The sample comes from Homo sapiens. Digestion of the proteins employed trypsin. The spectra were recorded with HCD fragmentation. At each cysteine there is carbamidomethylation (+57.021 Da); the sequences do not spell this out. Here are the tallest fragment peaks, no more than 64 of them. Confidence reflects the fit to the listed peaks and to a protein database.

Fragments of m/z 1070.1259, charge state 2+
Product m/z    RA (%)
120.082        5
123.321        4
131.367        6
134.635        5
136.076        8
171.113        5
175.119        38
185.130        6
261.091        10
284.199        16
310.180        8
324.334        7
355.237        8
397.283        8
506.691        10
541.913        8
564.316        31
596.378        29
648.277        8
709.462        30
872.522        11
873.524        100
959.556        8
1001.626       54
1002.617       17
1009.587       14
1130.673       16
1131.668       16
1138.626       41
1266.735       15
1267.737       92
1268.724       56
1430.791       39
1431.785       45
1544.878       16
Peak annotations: y1 = 175.119 | y4 = 564.316 | y7 = 873.524 | y8 = 1001.626 | y9 = 1130.673 | y10 = 1267.737 | y11 = 1430.791 | b2 = 171.113 | b3 = 284.199 | b4 = 397.283 | b6 = 596.378 | b7 = 709.462 | b8 = 872.522 | b9 = 1009.587 | b10 = 1138.626 | b11 = 1266.735 | internal-AI = 185.130 | Imm-F = 120.082 | Imm-Y = 136.076 | y9 isotope = 1131.668 | y11 isotope = 1431.785
Proposed sequence: VAILAQLYHEKPLVFLER
How sure: near certain, 99%
Next best: n/a
PTMs: none
Calculated monoisotopic mass: 2138.2252 Da
Precursor error: +5.6 ppm
Order taken from the database: V1-A2, A5-Q6, P12-V14, F15-E17